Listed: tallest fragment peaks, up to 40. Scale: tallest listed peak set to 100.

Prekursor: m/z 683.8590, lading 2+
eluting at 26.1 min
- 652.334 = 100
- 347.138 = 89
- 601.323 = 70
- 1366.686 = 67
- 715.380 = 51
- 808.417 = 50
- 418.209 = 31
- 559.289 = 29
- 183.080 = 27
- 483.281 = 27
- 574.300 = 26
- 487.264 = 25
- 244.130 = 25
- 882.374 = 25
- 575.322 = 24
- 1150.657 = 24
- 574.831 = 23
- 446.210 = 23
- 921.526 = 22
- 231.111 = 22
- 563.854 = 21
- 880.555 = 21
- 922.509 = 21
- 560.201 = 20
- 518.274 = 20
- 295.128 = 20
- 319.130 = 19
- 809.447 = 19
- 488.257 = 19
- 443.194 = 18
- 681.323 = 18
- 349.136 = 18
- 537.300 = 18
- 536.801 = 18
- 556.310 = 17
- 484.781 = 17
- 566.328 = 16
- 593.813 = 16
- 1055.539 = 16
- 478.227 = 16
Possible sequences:
* SMQVLRPLFEF 0.95
Modifications: none
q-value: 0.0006
Precursor neutral mass: 1365.703 Da
Order not shown by the fragments: S1-M2, P7-F9
Labelled peaks: [(295.128, "y2"), (347.138, "b3"), (418.209, "a4"), (446.210, "b4"), (536.801, "b9²⁺"), (537.300, "b9²⁺ M+1"), (559.289, "b5"), (574.831, "y9²⁺"), (601.323, "b10²⁺"), (652.334, "y5"), (715.380, "b6"), (921.526, "y7")]

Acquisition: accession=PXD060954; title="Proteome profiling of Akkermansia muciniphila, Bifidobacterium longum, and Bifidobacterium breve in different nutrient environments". Derived from Akkermansia muciniphila ATCC BAA-835. The sample: strain: ATCC BAA-835; treatment: monoculture; medium: BHI base medium; material: cell pellet; time: 24 h. Digestion of the proteins employed trypsin. Source instrument: timsTOF Pro.